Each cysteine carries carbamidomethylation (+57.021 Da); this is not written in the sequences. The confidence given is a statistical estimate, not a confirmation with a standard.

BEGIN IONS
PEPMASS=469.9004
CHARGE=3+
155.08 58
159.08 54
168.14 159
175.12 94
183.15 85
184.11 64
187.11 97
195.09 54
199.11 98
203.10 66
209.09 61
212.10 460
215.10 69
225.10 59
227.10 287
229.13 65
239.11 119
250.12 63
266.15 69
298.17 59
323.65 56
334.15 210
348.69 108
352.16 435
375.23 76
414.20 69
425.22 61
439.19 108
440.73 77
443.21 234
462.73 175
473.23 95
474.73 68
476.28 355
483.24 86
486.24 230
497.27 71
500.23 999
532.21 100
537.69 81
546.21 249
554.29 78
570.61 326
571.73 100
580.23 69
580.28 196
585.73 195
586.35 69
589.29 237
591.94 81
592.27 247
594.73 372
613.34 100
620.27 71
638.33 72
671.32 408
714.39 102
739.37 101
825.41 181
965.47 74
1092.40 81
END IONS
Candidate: DVHSAKTPEPNVN
Certainty: almost certain, 99%
PTMs: none; Formula: C59H94N18O22; Theoretical neutral mass: 1406.6790 Da; Precursor mass error: +0.3 ppm; Explained intensity: 17%; Protein's organism: Mus musculus; Precursor neutral mass: 1406.679 Da; Residues the ladder does not order: D1-V2, A5-K6, P8-E9, P10-N13
Explained peaks: a2 187.11, b2 215.10, b3-H2O 334.15, b3 352.16, y4-H2O 425.22, b4 439.19, y8-H2O^2+ 440.73, b9^2+ 483.24, b11-NH3^2+ 580.28, b6 638.33, b7 739.37, b9 965.47

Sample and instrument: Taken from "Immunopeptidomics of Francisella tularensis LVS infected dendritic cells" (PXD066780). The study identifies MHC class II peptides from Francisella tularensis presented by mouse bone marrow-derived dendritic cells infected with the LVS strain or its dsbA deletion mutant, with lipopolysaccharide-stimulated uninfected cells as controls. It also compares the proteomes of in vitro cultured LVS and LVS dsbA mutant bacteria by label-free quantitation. Enzyme field: none; sample not digested. For these measurements the instrument was Q Exactive.